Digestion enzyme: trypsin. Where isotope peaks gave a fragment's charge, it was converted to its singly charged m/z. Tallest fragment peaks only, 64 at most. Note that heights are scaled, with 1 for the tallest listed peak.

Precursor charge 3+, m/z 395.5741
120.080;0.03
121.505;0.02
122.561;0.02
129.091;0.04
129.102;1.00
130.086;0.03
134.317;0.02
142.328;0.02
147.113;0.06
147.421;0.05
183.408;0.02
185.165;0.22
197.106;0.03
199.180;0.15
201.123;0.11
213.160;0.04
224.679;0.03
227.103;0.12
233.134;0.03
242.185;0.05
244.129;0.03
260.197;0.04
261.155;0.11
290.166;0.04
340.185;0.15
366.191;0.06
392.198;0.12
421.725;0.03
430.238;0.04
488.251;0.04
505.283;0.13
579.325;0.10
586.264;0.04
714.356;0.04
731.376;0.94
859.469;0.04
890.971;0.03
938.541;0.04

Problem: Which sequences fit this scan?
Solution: VLLKPELMNK
Estimated probability: 99%
Other contenders: none

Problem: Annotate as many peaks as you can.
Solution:
147.113 → y1 +K
261.155 → y2 +N
392.198 → y3 +M
505.283 → y4 +L
731.376 → y6 +PE
366.191 → y6^2
859.469 → y7 +K
430.238 → y7^2
213.160 → b2 +VL
129.102 → y1-H2O
130.086 → y1-NH3
244.129 → y2-NH3
488.251 → y4-NH3
714.356 → y6-NH3
421.725 → y7-NH3^2
185.165 → a2
227.103 → internal-PE
242.185 → internal-LK
340.185 → internal-PEL